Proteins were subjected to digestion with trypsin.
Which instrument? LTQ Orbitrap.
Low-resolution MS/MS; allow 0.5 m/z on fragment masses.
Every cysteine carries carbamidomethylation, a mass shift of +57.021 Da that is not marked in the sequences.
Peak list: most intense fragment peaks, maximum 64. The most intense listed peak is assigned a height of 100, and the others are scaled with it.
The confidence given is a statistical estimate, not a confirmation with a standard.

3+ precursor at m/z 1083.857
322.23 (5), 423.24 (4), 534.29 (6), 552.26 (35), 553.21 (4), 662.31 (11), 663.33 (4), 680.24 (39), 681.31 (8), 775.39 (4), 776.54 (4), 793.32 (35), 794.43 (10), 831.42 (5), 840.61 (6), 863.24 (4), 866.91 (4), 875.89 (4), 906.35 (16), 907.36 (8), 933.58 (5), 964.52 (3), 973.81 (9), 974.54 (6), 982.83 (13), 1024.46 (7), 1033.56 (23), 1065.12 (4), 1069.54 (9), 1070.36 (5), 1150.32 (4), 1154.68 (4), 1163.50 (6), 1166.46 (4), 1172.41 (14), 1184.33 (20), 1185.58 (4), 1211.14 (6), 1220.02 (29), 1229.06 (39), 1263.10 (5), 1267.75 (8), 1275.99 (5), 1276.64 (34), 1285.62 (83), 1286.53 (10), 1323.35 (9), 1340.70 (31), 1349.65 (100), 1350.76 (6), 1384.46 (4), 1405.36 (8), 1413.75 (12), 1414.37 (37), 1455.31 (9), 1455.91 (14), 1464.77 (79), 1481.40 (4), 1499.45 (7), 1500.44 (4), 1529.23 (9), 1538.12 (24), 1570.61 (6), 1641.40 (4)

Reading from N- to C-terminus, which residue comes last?
Arginine [R].

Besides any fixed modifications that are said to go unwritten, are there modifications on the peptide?
No modifications to list.

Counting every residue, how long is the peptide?
It has 28 residues.

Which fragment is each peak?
{"y2": 322.23, "y3": 423.24, "y4": 552.26, "y5": 680.24, "y6": 793.32, "y7": 906.35, "y8": 1069.54, "y9": 1184.33, "y11": 1384.46, "y13": 1570.61, "b7": 863.24, "b11": 1323.35, "b15++": 840.61, "b16++": 875.89, "b17++": 933.58, "b18++": 982.83, "b19++": 1033.56, "b21++": 1172.41, "b22++": 1229.06, "b24++": 1349.65, "b25++": 1414.37, "b26++": 1464.77, "y4-H2O": 534.29, "y6-H2O": 775.39, "y9-H2O": 1166.46, "b15-H2O++": 831.42, "b16-H2O++": 866.91, "b18-H2O++": 973.81, "b19-H2O++": 1024.46, "b21-H2O++": 1163.50, "b22-H2O++": 1220.02, "b23-H2O++": 1276.64, "b24-H2O++": 1340.70, "b25-H2O++": 1405.36, "b27-H2O++": 1529.23, "b11++ or y5-H2O": 662.31, "y10 or b23++": 1285.62, "b27++ or y27-H2O++": 1538.12, "y4 M+1": 553.21, "y5 M+1": 681.31, "y6 M+1": 794.43, "y7 M+1": 907.36, "y8 M+1": 1070.36}

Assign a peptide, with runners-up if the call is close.
RDDTPDYTIFVGDLAADVTDYLLQETFR (95%)

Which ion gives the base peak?
m/z 1349.65 is b24++: the first 24 residues (RDDTPDYTIFVGDLAADVTDYLLQ), charge 2+.